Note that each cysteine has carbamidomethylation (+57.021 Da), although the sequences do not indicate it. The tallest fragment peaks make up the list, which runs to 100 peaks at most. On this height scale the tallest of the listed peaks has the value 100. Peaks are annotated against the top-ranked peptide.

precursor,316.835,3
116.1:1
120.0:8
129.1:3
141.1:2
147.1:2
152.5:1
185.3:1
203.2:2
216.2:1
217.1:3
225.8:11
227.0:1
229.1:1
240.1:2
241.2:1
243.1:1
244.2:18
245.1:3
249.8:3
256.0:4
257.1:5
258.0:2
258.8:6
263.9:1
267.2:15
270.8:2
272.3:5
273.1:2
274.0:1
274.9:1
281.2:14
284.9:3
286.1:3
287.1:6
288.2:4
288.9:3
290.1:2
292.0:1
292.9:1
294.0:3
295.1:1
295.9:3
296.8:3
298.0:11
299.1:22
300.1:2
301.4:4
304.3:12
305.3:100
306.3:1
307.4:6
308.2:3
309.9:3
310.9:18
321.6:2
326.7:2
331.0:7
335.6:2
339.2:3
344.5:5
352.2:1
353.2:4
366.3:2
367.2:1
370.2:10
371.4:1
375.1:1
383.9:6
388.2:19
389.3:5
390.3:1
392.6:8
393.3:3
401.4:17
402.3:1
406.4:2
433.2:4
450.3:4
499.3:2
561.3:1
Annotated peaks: y2 +PK = 244.2 | y4 +GS = 388.2 | y5(2+) +Q = 258.8 | y7(2+) +RE = 401.4 | b2 +FR = 304.3 | b3 +E = 433.2 | b4(2+) +Q = 281.2 | y4-18 = 370.2 | prec-18(3+) = 310.9 | F immonium = 120.0 | y4 iso1 = 389.3
Candidate peptides:
* FREQGSPK, 99%
Modifications: none
Molecular formula: C41H65N13O13
Monoisotopic mass: 947.4825 Da
Matched intensity: 29%
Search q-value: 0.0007
Protein match: Ribosome hibernation promotion factor (yvyD, P28368)
Location: 99-106
Taxon: Bacillus subtilis
Measured neutral mass: 947.483 Da
Order not fixed by the main ion series: G5-S6, P7-K8

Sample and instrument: The sample comes from Bacillus subtilis subsp. subtilis str. 168. Recorded for this sample: strain: 168 trp+; material: cells (intracellular proteins); extract: Lys-C digest; method: LTQ Orbitrap Elite, CID. MS2 fragmentation method: CID. Fragment m/z values are accurate only to about 0.5.